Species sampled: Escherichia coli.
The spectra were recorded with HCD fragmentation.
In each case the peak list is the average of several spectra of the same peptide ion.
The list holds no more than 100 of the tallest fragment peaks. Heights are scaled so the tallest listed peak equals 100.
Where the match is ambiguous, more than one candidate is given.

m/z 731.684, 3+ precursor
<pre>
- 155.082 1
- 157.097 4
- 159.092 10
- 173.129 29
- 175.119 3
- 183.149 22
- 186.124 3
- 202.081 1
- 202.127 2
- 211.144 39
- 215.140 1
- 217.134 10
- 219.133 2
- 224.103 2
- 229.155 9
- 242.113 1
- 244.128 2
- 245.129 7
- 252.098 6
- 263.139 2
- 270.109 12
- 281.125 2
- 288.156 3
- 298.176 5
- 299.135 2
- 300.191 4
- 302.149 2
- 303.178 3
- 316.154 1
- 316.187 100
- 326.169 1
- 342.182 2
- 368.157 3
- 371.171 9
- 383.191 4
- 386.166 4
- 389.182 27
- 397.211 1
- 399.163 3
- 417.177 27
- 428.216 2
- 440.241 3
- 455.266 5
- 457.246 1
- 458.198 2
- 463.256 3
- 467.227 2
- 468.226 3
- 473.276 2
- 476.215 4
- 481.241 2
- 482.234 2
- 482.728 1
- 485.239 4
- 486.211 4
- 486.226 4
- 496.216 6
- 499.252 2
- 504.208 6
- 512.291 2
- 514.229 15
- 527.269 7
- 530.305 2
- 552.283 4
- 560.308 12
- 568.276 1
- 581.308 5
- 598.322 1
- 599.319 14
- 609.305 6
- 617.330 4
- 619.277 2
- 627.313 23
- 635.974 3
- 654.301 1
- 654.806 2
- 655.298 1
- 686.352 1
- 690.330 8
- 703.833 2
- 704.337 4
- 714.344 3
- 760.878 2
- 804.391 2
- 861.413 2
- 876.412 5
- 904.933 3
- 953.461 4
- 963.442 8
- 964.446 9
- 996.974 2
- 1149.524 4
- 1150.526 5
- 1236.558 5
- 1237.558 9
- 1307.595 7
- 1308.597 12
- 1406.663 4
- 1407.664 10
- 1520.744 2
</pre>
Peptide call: SLSPSN[+0.9840]SIVASWSWYSHQR
ID confidence: confident
Explained intensity: 19%; Bond coverage: 14 of 18; Source protein: Phosphoethanolamine transferase EptA (eptA, P30845); Residues the ladder does not order: S1-L2, P4-S5, N6-I8
Matched peaks: y1 175.12; y2 303.18; y3 440.24; y4 527.27; y5 690.33; y6 876.41; y7 963.44; y8 1149.52; y9 1236.56; y10 1307.60; y10++ 654.30; y11 1406.66; y11++ 703.83; y14++ 861.41; y16+++ 635.97; y17++ 996.97; b3 288.16; a2 173.13; imm(W) 159.09; y7 M+1 964.45; y8 M+1 1150.53